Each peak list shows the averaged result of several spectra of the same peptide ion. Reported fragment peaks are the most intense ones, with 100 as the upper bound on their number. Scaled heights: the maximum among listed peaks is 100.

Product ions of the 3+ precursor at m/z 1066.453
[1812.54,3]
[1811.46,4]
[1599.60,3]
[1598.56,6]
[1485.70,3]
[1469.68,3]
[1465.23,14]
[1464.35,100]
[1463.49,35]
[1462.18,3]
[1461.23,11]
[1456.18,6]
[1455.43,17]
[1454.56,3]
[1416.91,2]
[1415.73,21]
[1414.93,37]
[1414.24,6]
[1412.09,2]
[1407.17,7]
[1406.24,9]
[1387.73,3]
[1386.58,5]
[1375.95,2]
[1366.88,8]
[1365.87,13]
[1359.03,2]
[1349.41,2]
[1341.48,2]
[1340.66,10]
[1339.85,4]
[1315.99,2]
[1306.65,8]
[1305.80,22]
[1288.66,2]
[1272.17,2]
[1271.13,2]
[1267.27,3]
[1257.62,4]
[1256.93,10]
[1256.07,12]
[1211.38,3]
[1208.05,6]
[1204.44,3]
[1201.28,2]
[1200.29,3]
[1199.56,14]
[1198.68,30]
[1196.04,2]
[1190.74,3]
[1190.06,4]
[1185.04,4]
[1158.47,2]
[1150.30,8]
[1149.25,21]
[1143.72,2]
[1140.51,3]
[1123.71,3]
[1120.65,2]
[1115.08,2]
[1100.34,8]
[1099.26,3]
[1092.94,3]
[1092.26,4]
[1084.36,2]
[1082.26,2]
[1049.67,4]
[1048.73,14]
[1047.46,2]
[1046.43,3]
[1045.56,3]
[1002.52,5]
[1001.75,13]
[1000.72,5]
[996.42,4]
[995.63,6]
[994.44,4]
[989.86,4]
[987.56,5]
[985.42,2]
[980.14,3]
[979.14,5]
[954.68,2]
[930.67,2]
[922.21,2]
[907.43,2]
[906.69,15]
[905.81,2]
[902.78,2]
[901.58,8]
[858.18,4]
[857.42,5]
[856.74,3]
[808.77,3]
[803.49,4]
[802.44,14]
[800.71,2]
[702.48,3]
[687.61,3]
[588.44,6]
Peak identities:
  588.44 y5
  702.48 b5-H3PO4
  802.44 y7
  803.49 y7 isotope
  901.58 y8
  906.69 b13++
  979.14 b15-H3PO4++
  1100.34 b17-H3PO4++
  1143.72 y10
  1149.25 b17++
  1198.68 b18++
  1211.38 b8
  1256.07 b19++
  1305.80 b20++
  1340.66 b9
  1341.48 b9 isotope
  1406.24 b22++
  1414.93 b23-H3PO4++
  1463.49 b24-H3PO4++ or b23++
  1469.68 b10
  1485.70 y13
  1598.56 b11
  1599.60 b11 isotope
Top hit: (+28.03)-K(+28.03)REYS(+79.97)S(+79.97)DEEEENVNEELVDVSNDPK(+28.03)
Confidence in the match: 0.55
Next best: (+28.03)-K(+28.03)REY(+79.97)S(+79.97)SDEEEENVNEELVDVSNDPK(+28.03) (0.20); (+28.03)-K(+28.03)REY(+79.97)SS(+79.97)DEEEENVNEELVDVSNDPK(+28.03) (0.20)
These differ only in where the modification sits.
Source protein: Trihelix transcription factor GT-3b (GT-3B, O80450); Taxon: Arabidopsis thaliana

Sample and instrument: organism=Arabidopsis thaliana. Precursor fragmentation: CID. Fragment m/z values are accurate only to about 0.5.